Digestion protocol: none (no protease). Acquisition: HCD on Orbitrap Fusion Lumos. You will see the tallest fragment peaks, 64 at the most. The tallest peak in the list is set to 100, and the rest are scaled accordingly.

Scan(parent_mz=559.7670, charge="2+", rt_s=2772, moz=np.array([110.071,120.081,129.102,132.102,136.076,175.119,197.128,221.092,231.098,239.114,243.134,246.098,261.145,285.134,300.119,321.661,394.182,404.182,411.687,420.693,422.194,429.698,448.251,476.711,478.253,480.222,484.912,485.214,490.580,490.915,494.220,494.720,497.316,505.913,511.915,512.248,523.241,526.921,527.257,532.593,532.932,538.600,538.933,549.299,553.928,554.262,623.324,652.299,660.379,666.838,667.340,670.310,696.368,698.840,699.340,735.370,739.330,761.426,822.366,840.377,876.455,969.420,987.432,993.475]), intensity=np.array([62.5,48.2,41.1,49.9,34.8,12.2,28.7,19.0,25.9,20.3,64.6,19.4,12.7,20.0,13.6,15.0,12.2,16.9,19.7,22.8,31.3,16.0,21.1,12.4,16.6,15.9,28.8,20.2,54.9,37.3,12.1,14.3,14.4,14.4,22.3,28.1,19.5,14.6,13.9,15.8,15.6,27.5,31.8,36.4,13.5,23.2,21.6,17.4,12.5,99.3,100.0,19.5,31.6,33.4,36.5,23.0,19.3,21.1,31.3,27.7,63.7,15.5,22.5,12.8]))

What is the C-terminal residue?
L/I, that is, leucine or isoleucine.

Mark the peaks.
y1 +I at 132.102; y2 +E at 261.145; b2 +FH at 285.134; b3 +H at 422.194; b4 +T at 523.241; b5 +F at 670.310; b7^2+ +ST at 429.698; b8 +E at 987.432; b8^2+ at 494.220; y2-H2O at 243.134; b3-H2O at 404.182; b5-H2O at 652.299; b6-H2O at 739.330; b7-H2O at 840.377; b7-H2O^2+ at 420.693; b8-H2O at 969.420; b8-H2O^2+ at 485.214; Imm-H at 110.071; Imm-F at 120.081; b8^2+ M+1 at 494.720

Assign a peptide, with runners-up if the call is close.
FHHTFSTEI (prob. 0.99)

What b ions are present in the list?
b2, b3, b4, b5, b7 and b8.